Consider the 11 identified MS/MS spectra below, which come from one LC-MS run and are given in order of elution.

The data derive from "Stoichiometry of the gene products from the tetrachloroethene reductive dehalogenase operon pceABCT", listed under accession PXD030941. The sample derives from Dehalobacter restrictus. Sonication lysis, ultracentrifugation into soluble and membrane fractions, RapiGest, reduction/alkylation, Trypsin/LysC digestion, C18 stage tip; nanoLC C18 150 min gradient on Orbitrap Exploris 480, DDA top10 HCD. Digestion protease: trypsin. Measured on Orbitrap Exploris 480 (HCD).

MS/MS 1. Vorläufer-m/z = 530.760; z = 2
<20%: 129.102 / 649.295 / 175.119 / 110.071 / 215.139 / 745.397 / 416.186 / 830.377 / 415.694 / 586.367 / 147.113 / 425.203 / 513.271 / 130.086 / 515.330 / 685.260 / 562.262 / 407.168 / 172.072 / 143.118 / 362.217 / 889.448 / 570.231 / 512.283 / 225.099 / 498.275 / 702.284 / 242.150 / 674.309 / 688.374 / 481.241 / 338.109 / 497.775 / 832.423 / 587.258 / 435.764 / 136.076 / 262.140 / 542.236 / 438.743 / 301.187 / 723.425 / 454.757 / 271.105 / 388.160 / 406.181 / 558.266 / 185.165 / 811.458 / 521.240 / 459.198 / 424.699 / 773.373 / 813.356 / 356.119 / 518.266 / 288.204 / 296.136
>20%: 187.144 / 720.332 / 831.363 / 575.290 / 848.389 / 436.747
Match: GNGSGLGNTAGR (0.90)
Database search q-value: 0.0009 | Protein match: Large ribosomal subunit protein uL15 (rplO, A0A857DG21)
Labelled peaks:
y1: 175.119
y5: 518.266
y6: 575.290
y7: 688.374
y8: 745.397
y9: 832.423
y10: 889.448
b2: 172.072
y6-NH3: 558.266
b5-NH3: 356.119

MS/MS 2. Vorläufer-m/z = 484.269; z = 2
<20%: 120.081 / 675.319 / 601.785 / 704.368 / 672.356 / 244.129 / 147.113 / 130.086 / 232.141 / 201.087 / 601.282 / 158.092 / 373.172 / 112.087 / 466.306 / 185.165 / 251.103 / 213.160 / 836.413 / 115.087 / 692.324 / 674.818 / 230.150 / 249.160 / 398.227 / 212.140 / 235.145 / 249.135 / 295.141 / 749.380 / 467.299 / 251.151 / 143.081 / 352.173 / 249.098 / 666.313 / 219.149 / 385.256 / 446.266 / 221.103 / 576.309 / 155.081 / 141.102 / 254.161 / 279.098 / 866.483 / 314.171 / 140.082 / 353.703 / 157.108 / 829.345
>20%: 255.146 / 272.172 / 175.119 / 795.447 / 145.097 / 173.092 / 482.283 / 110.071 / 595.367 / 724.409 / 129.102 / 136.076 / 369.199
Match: TAAEIIHGR (0.99)
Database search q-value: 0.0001 | Protein match: Cell filamentation protein Fic (GQ588_10395, A0A857DNL9)
Labelled peaks:
y1: 175.119
y2: 232.141
y3: 369.199
y4: 482.283
y5: 595.367
y6: 724.409
y7: 795.447
y7(2+): 398.227
y8: 866.483
b2: 173.092
b3: 244.129
b4: 373.172
y1-H2O: 157.108
y1-NH3: 158.092
y3-NH3: 352.173
y6-H2O(2+): 353.703
b2-H2O: 155.081
a2: 145.097
int(AA-CO): 115.087
int(AA): 143.081
int(AE): 201.087
int(IH): 251.151
int(AEI): 314.171
Imm-H: 110.071
Imm-R-NH3: 112.087

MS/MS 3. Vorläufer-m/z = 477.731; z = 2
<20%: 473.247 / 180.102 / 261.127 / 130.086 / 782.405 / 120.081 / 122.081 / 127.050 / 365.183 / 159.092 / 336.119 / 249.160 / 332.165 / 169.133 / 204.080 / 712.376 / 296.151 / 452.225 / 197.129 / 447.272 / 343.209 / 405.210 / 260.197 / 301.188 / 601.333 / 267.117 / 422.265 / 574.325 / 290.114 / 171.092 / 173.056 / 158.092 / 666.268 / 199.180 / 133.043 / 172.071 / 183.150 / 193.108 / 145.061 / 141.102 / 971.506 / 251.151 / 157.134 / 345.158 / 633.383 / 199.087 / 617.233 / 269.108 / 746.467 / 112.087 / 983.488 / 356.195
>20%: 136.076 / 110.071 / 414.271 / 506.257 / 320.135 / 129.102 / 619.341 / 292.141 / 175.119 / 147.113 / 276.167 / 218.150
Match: GDYLTETR (0.99)
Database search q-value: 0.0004 | Protein match: Large ribosomal subunit assembly factor BipA (typA, A0A857DKS0)
Labelled peaks:
y1: 175.119
y2: 276.167
y3: 405.210
y4: 506.257
y5: 619.341
y6: 782.405
b2: 173.056
b3: 336.119
y1-NH3: 158.092
y5-H2O: 601.333
a2: 145.061
Imm-R-NH3: 112.087
Imm-Y: 136.076

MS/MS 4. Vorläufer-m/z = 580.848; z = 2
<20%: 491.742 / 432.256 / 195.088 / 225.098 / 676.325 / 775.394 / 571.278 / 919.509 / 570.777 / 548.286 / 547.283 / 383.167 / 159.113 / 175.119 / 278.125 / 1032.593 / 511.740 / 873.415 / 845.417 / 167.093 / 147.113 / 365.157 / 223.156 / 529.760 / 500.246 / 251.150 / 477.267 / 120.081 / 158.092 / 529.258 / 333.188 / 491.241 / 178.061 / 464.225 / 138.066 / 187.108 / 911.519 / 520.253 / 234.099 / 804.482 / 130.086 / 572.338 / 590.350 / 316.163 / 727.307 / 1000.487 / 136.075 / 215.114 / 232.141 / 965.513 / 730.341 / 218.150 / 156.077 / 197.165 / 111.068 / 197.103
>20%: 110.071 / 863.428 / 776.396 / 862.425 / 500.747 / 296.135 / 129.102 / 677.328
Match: KLDTLISATAK (0.90)
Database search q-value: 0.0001 | Protein match: Uncharacterized protein (GQ588_05110, A0A857DHF5)
Labelled peaks:
y1: 147.113
y2: 218.150
y5: 477.267
y6: 590.350
y8: 804.482
y9: 919.509
y10: 1032.593
y1-H2O: 129.102
y1-NH3: 130.086
p-NH3(2+): 572.338

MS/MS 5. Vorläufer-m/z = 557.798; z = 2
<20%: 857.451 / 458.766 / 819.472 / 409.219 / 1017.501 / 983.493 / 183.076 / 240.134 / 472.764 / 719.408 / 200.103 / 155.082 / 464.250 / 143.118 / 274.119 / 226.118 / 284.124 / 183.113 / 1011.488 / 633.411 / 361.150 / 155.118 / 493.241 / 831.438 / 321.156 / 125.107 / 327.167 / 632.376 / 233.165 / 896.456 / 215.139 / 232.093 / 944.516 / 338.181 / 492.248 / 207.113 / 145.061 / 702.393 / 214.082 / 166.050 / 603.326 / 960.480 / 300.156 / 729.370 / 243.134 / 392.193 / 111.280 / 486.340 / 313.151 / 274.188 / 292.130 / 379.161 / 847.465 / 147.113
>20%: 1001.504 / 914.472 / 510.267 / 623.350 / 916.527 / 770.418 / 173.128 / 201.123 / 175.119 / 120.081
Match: LSGSFITAYR (0.99)
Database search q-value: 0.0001 | Protein match: FMN dependent NADH:quinone oxidoreductase (azoR, A0A857DIN3)
Labelled peaks:
y1: 175.119
y2: 338.181
y3: 409.219
y4: 510.267
y5: 623.350
y6: 770.418
y7: 857.451
y8: 914.472
y9: 1001.504
b2: 201.123
b5: 492.248
y2-NH3: 321.156
y3-NH3: 392.193
y4-NH3: 493.241
y8-H2O: 896.456
y9-H2O: 983.493
b2-H2O: 183.113
b3-H2O: 240.134
b4-H2O: 327.167
a2: 173.128
a5: 464.250
int(SG): 145.061
int(SGS-H2O): 214.082
int(IT): 215.139
int(SGS): 232.093
int(GSF-H2O): 274.119
int(GSF): 292.130
int(SGSF): 379.161
Imm-F: 120.081
Another precursor seems to contribute: AQPGEFVIVR/2 at m/z 558.31, with b2 200.103, y2 274.188, y4 486.340, y5 633.411, y7 819.472, y8 916.527

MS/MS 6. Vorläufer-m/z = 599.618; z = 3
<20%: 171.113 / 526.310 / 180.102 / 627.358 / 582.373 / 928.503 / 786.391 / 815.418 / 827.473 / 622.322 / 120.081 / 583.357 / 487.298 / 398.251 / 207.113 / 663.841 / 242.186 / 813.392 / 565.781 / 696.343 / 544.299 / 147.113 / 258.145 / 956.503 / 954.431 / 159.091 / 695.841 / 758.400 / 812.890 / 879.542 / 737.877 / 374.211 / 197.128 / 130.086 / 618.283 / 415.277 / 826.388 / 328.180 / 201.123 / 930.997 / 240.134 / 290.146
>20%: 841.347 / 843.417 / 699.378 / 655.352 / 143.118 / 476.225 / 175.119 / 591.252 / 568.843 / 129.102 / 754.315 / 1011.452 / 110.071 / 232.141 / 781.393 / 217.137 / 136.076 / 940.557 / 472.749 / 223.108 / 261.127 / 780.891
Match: RQLQEMGISYDWDR (0.99)
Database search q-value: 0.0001 | Protein match: Leucine--tRNA ligase (leuS, A0A857DHK9)
Labelled peaks:
y1: 175.119
y2: 290.146
y3: 476.225
y4: 591.252
y5: 754.315
y6: 841.347
y7: 954.431
y8: 1011.452
b3: 398.251
b4: 526.310
b5: 655.352
b5(2+): 328.180
b6: 786.391
b7: 843.417
b8: 956.503
b7-NH3: 826.388
a5: 627.358
a6: 758.400
a7: 815.418
a8: 928.503
int(GI-CO): 143.118
int(GI): 171.113
int(IS): 201.123
int(GIS-H2O): 240.134
int(GIS): 258.145
Imm-Y: 136.076
Imm-W: 159.091

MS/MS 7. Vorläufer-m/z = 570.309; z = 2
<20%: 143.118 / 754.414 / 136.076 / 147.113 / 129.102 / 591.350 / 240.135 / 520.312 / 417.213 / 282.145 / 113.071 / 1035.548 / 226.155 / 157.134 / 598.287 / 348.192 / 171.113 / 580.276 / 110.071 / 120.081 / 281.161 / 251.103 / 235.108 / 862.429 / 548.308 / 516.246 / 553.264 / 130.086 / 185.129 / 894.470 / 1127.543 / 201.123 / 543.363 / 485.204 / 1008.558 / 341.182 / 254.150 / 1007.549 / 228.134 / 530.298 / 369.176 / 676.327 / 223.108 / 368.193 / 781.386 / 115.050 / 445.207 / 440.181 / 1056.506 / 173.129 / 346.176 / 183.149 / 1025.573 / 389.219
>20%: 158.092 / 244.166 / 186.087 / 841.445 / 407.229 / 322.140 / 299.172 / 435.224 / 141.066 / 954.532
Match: NALSYALYPK (0.99)
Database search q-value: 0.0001 | Protein match: Pyruvate carboxylase (GQ588_04750, A0A857DFD8)
Labelled peaks:
y1: 147.113
y2: 244.166
y3: 407.229
y4: 520.312
y5: 591.350
y6: 754.414
y7: 841.445
y8: 954.532
y9: 1025.573
b2: 186.087
b3: 299.172
y1-H2O: 129.102
y1-NH3: 130.086
y2-H2O: 226.155
y3-H2O: 389.219
y9-H2O: 1007.549
b3-H2O: 281.161
b3-NH3: 282.145
b4-H2O: 368.193
b4-NH3: 369.176
a2: 158.092
int(AL-CO): 157.134
int(LS-CO): 173.129
int(AL): 185.129
int(LS): 201.123
int(SY-CO): 223.108
int(YA): 235.108
int(SY): 251.103
int(SYA): 322.140
int(YAL): 348.192
int(ALSY): 435.224
Imm-Y: 136.076
y9-H2O isotope: 1008.558

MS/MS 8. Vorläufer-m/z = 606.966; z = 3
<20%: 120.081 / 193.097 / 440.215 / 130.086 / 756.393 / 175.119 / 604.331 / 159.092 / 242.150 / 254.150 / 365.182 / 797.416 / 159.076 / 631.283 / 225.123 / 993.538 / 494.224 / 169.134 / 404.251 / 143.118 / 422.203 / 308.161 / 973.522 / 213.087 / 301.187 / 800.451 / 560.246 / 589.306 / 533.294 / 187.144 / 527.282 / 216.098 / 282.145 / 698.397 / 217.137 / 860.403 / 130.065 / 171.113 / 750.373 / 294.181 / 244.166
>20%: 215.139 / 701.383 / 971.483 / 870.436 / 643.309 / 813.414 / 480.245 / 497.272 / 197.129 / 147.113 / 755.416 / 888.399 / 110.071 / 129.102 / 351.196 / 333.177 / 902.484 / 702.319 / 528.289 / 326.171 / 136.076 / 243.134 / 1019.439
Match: STYHAAAWMVPAESGLK (0.99)
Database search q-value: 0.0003 | Protein match: Uncharacterized protein (GQ588_12670, A0A857DL29)
Labelled peaks:
y1: 147.113
y4: 404.251
y5: 533.294
y6: 604.331
y7: 701.383
y7(2+): 351.196
y8: 800.451
b5: 560.246
b6: 631.283
b7: 702.319
b8: 888.399
b9: 1019.439
y1-H2O: 129.102
y1-NH3: 130.086
a8: 860.403
Imm-H: 110.071
Imm-Y: 136.076
Imm-W: 159.092
Another precursor seems to contribute: ELTGGIYFGEK/2 at m/z 607.31, with b2 243.134, y3 333.177, y4 480.245, y5 643.309, y6 756.393, y7 813.414, y8 870.436, y9 971.483

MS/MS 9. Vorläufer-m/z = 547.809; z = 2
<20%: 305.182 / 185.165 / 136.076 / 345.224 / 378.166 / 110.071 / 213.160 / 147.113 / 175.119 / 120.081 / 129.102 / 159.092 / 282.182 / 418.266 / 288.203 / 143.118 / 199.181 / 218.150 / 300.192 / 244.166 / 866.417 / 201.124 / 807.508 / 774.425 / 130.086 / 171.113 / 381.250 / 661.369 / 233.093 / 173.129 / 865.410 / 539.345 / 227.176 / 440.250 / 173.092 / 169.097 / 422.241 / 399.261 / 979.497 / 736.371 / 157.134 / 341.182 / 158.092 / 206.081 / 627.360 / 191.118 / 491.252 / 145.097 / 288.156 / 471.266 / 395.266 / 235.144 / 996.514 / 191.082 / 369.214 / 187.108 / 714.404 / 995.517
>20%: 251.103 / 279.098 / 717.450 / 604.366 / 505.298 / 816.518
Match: DYVIVSISAK (0.99)
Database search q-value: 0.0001 | Protein match: Isoleucine--tRNA ligase (ileS, A0A857DG91)
Labelled peaks:
y1: 147.113
y2: 218.150
y3: 305.182
y4: 418.266
y5: 505.298
y6: 604.366
y7: 717.450
y8: 816.518
b2: 279.098
b3: 378.166
b4: 491.252
y1-H2O: 129.102
y1-NH3: 130.086
y2-NH3: 201.124
y3-NH3: 288.156
a2: 251.103
int(VS-H2O): 169.097
int(VI-CO): 185.165
int(VS): 187.108
int(VI): 213.160
int(IVS-H2O): 282.182
int(IVS): 300.192
int(VIVS): 399.261
Imm-Y: 136.076

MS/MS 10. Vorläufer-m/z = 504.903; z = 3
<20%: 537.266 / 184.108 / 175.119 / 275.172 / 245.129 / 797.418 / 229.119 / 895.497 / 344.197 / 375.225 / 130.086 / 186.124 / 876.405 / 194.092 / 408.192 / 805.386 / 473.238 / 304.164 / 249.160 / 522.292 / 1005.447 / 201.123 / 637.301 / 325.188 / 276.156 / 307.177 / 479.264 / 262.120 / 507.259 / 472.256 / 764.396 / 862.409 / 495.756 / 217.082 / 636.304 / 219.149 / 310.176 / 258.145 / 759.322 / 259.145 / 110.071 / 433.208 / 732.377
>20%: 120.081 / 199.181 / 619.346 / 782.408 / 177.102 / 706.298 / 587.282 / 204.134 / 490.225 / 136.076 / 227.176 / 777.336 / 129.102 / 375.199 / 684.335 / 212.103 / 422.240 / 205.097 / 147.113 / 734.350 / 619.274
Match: GFGFVEVASEDAER (0.99)
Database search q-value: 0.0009 | Protein match: RNA-binding protein (GQ588_03120, A0A857DFX5)
Labelled peaks:
y1: 175.119
y2: 304.164
y3: 375.199
y4: 490.225
y5: 619.274
y6: 706.298
y7: 777.336
y8: 876.405
y9: 1005.447
b2: 205.097
b3: 262.120
b6: 637.301
y7-H2O: 759.322
a2: 177.102
int(VAS): 258.145
int(GFVE): 433.208
Imm-F: 120.081

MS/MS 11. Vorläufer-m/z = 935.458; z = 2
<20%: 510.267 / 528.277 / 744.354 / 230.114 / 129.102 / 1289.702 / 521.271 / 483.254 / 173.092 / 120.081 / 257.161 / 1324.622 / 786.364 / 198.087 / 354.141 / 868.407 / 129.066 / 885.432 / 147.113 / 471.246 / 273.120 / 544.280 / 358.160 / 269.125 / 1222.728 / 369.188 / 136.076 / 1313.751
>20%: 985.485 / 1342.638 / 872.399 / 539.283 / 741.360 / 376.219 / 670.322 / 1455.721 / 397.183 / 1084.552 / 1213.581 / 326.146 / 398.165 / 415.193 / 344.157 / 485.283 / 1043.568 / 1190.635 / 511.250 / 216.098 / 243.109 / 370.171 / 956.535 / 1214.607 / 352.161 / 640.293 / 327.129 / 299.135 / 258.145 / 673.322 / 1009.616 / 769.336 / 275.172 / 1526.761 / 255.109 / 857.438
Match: AGNTALEEVIMAMYTQK (0.99)
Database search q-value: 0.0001 | Protein match: 2-isopropylmalate synthase (leuA, A0A857DJ76)
Labelled peaks:
y1: 147.113
y2: 275.172
y3: 376.219
y4: 539.283
y5: 670.322
y6: 741.360
y7: 872.399
y8: 985.485
y9: 1084.552
y11: 1342.638
y12: 1455.721
y13: 1526.761
b2: 129.066
b3: 243.109
b4: 344.157
b5: 415.193
b6: 528.277
b8: 786.364
b9: 885.432
y1-H2O: 129.102
y2-H2O: 257.161
y2-NH3: 258.145
y4-H2O: 521.271
y11-H2O: 1324.622
b4-H2O: 326.146
b4-NH3: 327.129
b5-H2O: 397.183
b5-NH3: 398.165
b6-H2O: 510.267
b6-NH3: 511.250
b7-NH3: 640.293
b8-NH3: 769.336
b9-NH3: 868.407
int(TA): 173.092
int(NT-H2O): 198.087
int(NT): 216.098
int(TQ): 230.114
int(GNT-H2O): 255.109
int(GNT): 273.120
int(EEV): 358.160
int(LEEV): 471.246
Imm-Y: 136.076
Another precursor seems to contribute: TLREEDIQTNVTLVFSPVQALMAAR/3 at m/z 934.83, with b6 744.354, b7 857.438, y9 956.535, y10 1043.568, y11 1190.635, y12 1289.702